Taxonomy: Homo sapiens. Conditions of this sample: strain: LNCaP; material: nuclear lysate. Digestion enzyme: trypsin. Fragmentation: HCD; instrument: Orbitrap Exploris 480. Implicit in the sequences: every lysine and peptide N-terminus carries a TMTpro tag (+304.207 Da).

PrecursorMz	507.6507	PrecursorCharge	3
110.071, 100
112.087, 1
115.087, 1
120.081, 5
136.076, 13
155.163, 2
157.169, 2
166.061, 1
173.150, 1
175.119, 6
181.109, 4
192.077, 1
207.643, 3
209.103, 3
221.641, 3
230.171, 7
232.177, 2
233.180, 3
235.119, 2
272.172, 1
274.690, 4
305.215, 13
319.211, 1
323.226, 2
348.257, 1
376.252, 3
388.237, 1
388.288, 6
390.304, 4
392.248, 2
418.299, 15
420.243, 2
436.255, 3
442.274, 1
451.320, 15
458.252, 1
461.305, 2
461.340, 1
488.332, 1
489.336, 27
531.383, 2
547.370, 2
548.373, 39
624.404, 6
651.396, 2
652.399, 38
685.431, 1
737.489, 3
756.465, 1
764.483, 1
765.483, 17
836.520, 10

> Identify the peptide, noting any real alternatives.
LAYIAHPK
Estimated confidence: 0.99

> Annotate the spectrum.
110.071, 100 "Imm-H"
112.087, 1 "?"
115.087, 1 "?"
120.081, 5 "?"
136.076, 13 "Imm-Y"
155.163, 2 "?"
157.169, 2 "?"
166.061, 1 "?"
173.150, 1 "?"
175.119, 6 "?"
181.109, 4 "int(AH-CO)"
192.077, 1 "?"
207.643, 3 "?"
209.103, 3 "int(AH)"
221.641, 3 "?"
230.171, 7 "?"
232.177, 2 "?"
233.180, 3 "?"
235.119, 2 "int(HP)"
272.172, 1 "?"
274.690, 4 "y(2) 2+"
305.215, 13 "intact tag"
319.211, 1 "?"
323.226, 2 "?"
348.257, 1 "?"
376.252, 3 "?"
388.237, 1 "?"
388.288, 6 "?"
390.304, 4 "a(1)"
392.248, 2 "?"
418.299, 15 "b(1)"
420.243, 2 "?"
436.255, 3 "?"
442.274, 1 "?"
451.320, 15 "y(1)"
458.252, 1 "?"
461.305, 2 "?"
461.340, 1 "a(2)"
488.332, 1 "?"
489.336, 27 "b(2)"
531.383, 2 "?"
547.370, 2 "?"
548.373, 39 "y(2)"
624.404, 6 "a(3)"
651.396, 2 "?"
652.399, 38 "b(3)"
685.431, 1 "y(3)"
737.489, 3 "a(4)"
756.465, 1 "y(4)"
764.483, 1 "?"
765.483, 17 "b(4)"
836.520, 10 "b(5)"

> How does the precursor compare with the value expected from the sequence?
The theoretical m/z is 507.6530, which gives an error of -4.5 ppm.